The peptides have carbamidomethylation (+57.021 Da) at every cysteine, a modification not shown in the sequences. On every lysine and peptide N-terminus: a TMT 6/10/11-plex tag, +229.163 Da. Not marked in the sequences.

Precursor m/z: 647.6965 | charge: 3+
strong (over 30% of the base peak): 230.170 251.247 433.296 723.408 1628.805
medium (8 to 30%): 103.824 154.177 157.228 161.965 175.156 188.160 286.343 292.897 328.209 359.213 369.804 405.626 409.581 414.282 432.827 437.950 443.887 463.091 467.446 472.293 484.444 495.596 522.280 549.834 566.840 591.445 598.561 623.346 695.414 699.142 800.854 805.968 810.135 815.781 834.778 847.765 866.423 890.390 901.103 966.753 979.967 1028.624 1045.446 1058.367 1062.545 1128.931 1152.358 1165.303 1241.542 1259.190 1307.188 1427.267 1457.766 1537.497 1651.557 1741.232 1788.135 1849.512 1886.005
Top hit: EYKPVCGTDGK (confidence 0.90)
Modifications: only the fixed ones
Chemical formula: C77[13C]12H144N17[15N]3O25S
Monoisotopic mass: 1940.0646 Da
Precursor error: +1.6 ppm
Intensity explained: 17%
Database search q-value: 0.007
Measured neutral mass: 1940.068 Da
Residues whose order the peaks leave open: P4-V5, C6-D9, G10-K11
Peak labels:
230.170 → cleaved tag
359.213 → b1
433.296 → y2
522.280 → b2
866.423 → y6
1062.545 → y8

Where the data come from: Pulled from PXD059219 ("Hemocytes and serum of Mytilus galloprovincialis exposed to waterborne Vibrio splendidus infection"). The material is from Mytilus galloprovincialis. Experimental condition: run type: fraction series; material: hemocytes; tmt mix: 5 control and 5 Vibrio splendidus infected pools; fraction: high pH fraction 7. The proteins were cleaved with trypsin. The peptides were measured on LTQ Orbitrap Elite.